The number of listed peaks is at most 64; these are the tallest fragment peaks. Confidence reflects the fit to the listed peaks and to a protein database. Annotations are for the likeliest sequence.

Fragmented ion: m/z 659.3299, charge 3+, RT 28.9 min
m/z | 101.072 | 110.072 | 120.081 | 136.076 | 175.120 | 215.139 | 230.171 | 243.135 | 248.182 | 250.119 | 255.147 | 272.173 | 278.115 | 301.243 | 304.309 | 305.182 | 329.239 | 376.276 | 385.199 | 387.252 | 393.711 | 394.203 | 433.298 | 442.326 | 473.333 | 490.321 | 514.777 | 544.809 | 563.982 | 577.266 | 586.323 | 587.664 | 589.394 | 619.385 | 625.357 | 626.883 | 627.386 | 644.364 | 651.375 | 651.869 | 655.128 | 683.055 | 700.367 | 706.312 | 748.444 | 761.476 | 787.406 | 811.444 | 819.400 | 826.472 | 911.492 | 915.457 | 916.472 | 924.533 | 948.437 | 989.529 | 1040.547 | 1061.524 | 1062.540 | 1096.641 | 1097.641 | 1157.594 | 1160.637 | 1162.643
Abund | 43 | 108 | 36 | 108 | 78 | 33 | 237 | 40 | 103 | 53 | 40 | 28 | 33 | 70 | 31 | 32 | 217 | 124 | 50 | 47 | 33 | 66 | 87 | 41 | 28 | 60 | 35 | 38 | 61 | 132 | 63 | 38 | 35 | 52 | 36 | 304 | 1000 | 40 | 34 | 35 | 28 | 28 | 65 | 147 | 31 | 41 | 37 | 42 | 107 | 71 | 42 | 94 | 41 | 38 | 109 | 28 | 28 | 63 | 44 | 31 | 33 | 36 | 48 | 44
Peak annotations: 175.12 -> y1+, 577.27 -> y6+, 706.31 -> y7+, 819.40 -> y8+, 948.44 -> y9+, 1061.52 -> y10+, 329.24 -> b1+, 586.32 -> b3+, 700.37 -> b4+, 787.41 -> b5+, 915.46 -> b6+, 1157.59 -> b8+, 301.24 -> a1+, 101.07 -> immonium Q, 230.17 -> intact tag
Best match: [TMT6plex]-VPC[Carbamidomethyl]NSQLEIEGNSSGR [confident, 99%]
Monoisotopic mass: 1974.9632 Da
Share of listed intensity explained: 30%
Cleavages seen: 10 of 15
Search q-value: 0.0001

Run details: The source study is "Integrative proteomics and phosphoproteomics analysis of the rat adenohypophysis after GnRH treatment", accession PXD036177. The sample originates from Rattus norvegicus. The sample: material: adenohypophysis; multiplexed conditions: negative control and GnRH (gonadorelin) treated. Proteins were subjected to digestion with trypsin. Mass spectrometer: Q Exactive HF. Fragmentation method: HCD.